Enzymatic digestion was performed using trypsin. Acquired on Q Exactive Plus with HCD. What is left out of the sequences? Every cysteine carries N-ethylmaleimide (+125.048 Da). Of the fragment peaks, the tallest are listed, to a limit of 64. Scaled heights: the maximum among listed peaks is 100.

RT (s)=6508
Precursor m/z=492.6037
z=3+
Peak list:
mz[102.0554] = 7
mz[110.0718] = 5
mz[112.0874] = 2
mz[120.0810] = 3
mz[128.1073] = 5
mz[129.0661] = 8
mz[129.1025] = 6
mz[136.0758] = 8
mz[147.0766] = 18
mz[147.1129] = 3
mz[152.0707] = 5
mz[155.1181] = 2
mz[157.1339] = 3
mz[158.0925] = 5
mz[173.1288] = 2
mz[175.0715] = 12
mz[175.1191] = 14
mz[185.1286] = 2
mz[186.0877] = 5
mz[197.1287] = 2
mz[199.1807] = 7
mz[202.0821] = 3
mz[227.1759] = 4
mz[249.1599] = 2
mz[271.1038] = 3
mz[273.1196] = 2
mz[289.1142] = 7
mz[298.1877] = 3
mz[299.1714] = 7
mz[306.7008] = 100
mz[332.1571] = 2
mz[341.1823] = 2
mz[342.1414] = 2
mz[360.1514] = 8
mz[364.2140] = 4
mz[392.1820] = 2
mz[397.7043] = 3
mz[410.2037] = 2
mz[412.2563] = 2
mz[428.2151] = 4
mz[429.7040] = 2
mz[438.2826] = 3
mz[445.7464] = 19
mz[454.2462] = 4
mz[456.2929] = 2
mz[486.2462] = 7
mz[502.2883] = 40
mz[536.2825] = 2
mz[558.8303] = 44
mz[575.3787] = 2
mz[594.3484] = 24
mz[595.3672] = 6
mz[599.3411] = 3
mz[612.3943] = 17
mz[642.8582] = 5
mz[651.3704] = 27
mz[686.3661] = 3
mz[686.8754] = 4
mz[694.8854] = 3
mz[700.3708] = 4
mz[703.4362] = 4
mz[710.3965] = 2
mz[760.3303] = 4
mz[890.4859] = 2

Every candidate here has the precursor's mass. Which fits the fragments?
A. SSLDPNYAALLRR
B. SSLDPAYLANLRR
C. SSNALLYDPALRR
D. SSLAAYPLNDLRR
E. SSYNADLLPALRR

C = SSNALLYDPALRR. Matched b and y ion counts: 4 for A, 4 for B, 14 for C, 4 for D and 6 for E.

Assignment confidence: 99%
Matched peaks: [(175.1191, "y1"), (612.3943, "y5"), (306.7008, "y5++"), (364.2140, "y6++"), (890.4859, "y7"), (445.7464, "y7++"), (502.2883, "y8++"), (558.8303, "y9++"), (594.3484, "y10++"), (651.3704, "y11++"), (694.8854, "y12++"), (175.0715, "b2"), (289.1142, "b3"), (360.1514, "b4"), (158.0925, "y1-NH3"), (595.3672, "y5-NH3"), (298.1877, "y5-NH3++"), (710.3965, "y6-NH3"), (642.8582, "y11-NH3++"), (686.3661, "y12-NH3++"), (271.1038, "b3-H2O"), (342.1414, "b4-H2O"), (147.0766, "a2"), (332.1571, "a4"), (157.1339, "int(AL-CO)"), (185.1286, "int(AL)"), (186.0877, "int(NA)"), (199.1807, "int(LL-CO)"), (202.0821, "int(SN)"), (227.1759, "int(LL)"), (273.1196, "int(SNA)"), (299.1714, "int(NAL)"), (392.1820, "int(LYD)"), (412.2563, "int(NALL)"), (438.2826, "int(PALR)"), (112.0874, "imm(R-NH3)"), (136.0758, "imm(Y)")]